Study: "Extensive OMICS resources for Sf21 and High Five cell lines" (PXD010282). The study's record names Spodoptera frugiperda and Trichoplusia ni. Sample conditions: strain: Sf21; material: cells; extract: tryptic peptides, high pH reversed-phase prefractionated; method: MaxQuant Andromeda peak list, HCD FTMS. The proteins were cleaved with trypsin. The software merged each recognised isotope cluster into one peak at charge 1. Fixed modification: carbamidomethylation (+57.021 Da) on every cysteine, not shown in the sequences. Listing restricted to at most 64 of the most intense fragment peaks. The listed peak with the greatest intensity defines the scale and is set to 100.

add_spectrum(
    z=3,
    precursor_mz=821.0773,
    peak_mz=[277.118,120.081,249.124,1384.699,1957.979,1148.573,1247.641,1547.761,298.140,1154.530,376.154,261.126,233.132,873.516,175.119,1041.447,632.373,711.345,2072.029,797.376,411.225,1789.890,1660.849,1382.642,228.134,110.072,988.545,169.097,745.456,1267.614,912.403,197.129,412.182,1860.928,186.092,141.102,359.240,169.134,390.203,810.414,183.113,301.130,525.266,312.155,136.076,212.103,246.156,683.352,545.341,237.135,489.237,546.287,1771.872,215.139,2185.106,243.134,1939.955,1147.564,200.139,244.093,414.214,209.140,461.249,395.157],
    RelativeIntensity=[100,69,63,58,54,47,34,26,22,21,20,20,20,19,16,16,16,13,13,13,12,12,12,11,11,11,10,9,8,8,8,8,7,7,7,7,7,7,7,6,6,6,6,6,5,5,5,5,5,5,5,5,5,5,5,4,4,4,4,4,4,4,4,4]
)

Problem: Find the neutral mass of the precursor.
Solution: It is 2460.210 Da, since (m/z − 1.00728) × 3 gives that value.

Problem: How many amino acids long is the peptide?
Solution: 21 amino acid residues.

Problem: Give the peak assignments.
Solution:
277.12 → b2
120.08 → immonium F
249.12 → a2
1384.70 → y12
1957.98 → y17
1148.57 → y10
1247.64 → y11
1547.76 → y13
298.14 → internal PAE
873.52 → y8
175.12 → y1
632.37 → y6
711.35 → internal PAELYH
2072.03 → y18
411.23 → internal PAEL
1789.89 → y15
1660.85 → y14
228.13 → internal IN
110.07 → immonium H
988.55 → y9
169.10 → internal PA
745.46 → y7
412.18 → internal NPAE
1860.93 → y16
141.10 → internal PA-CO
359.24 → y3
390.20 → b3
301.13 → internal YH
136.08 → immonium Y
212.10 → internal NP
246.16 → y2
545.34 → y5
237.14 → internal HV
1771.87 → y15-H2O
215.14 → internal EI-CO
2185.11 → y19
243.13 → internal EI
1939.96 → y17-H2O
200.14 → internal IN-CO
244.09 → internal DQ
414.21 → internal LYH
209.14 → internal HV-CO

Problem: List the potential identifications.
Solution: FEINPAELYHVCDQLSSVIAR 99%

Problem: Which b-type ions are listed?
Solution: b2 and b3.

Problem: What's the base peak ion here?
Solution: The peak at m/z 277.118 belongs to b2, i.e. the first 2 residues (FE), charge 1+.